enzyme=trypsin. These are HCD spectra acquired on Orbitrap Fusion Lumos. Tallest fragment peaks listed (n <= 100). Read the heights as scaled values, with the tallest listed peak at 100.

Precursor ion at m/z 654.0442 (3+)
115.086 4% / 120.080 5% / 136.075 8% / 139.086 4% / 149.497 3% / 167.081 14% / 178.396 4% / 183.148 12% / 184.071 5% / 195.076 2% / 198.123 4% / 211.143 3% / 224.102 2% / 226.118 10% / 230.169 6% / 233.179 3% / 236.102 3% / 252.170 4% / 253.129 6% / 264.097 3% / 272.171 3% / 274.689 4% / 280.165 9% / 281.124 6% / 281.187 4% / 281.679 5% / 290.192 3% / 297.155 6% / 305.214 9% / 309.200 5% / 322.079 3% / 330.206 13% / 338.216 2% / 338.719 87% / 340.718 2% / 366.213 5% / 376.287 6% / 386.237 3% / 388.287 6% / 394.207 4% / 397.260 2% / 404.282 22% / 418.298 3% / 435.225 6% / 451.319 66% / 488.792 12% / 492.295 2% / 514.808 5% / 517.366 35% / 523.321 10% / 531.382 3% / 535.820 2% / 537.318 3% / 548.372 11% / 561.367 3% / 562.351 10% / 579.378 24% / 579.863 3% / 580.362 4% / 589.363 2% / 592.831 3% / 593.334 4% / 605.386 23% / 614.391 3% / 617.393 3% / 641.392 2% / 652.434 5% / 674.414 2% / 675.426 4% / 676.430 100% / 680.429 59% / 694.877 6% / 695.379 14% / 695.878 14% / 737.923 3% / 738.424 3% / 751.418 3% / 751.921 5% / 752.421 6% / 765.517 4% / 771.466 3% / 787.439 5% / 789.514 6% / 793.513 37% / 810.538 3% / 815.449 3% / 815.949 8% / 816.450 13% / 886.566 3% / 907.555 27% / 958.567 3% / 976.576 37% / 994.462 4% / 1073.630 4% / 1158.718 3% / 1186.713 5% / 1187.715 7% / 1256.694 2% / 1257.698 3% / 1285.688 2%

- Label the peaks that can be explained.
  y3 = 676.430 | y3(2+) = 338.719 | y1 = 451.319 | b3 = 680.429 | b4 = 793.513 | b6-98 = 976.576 | b2 = 517.366 | b5 = 907.555 | y2 = 579.378 | b1 = 404.282 | y3-17(2+) = 330.206 | int(PL-28) = 183.148 | int(PQ) = 226.118 | y2-17 = 562.351 | tag ion = 305.214 | imm(Y) = 136.075 | b8-98 iso1 = 1187.715 | y4 = 789.514 | a1 = 376.287 | b8-98 = 1186.713 | y2-17(2+) = 281.679 | a3 = 652.434 | a4 = 765.517 | int(PQ-28) = 198.123 | b7-98 = 1073.630 | y5 = 886.566 | y2(2+) = 290.192 | y2-18 = 561.367 | int(PL) = 211.143

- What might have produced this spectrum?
  (tmtpro)-VIYINS(ph)PLPQK(tmtpro)
Est. probability: 99%
Alternatives: nothing close

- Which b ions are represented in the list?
  b1, b2, b3, b4 and b5.

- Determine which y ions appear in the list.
  y1, y2, y3, y4 and y5.